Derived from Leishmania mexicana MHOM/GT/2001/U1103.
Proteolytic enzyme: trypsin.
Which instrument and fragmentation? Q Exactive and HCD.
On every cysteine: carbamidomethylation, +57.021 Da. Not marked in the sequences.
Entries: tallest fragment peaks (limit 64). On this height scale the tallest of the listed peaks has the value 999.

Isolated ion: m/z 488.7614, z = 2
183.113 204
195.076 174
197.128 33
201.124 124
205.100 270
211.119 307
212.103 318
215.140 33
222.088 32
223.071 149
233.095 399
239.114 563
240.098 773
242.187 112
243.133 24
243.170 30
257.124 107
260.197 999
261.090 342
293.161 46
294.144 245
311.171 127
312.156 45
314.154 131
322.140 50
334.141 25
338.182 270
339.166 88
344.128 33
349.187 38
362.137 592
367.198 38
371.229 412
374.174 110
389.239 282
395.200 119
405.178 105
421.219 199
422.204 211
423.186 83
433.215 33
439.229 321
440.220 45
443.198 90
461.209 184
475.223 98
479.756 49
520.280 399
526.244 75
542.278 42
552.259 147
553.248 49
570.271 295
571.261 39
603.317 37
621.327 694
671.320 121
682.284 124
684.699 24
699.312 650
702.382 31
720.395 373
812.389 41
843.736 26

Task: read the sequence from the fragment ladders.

From precursor m/z 488.7614 and charge 2+, the neutral mass comes to 975.508 Da.

y-ion series, C-terminus onward, starting at 19.018 (water plus a proton):
y2 260.197: +241.179 = a mass that would fit K + L/I
y3 389.239: +129.042 = E
y4 520.280: +131.041 = M
y5 621.327: +101.047 = T
y6 720.395: +99.068 = V
MH+ exceeds the last y ion by 256.12, corresponding to tentatively Q + Q

Together the steps give [256.12 Da]VTME[241.179 Da], with each open stretch written as its mass.

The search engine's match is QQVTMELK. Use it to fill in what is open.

QQ accounts for the 256.12 gap (calc. 256.117).
LK accounts for the 241.179 gap (calc. 241.179).
Calculated mass 975.506 Da; observed 975.508 Da.

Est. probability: 99%
Peak assignments:
int(VT-H2O)	183.113
int(VT)	201.124
int(TM-CO)	205.100
int(EL-CO)	215.140
int(TM)	233.095
b2-H2O	239.114
b2-NH3	240.098
y2-H2O	242.187
int(EL)	243.133
y2-NH3	243.170
b2	257.124
y2	260.197
int(ME)	261.090
b3-H2O	338.182
b3-NH3	339.166
int(TME-H2O)	344.128
int(TME)	362.137
y3-H2O	371.229
int(MEL)	374.174
y3	389.239
b4-H2O	439.229
int(VTME)	461.209
int(TMEL)	475.223
precursor-H2O²⁺	479.756
y4	520.280
b5-H2O	570.271
y5-H2O	603.317
y5	621.327
b6-H2O	699.312
y6-H2O	702.382
y6	720.395
b7-H2O	812.389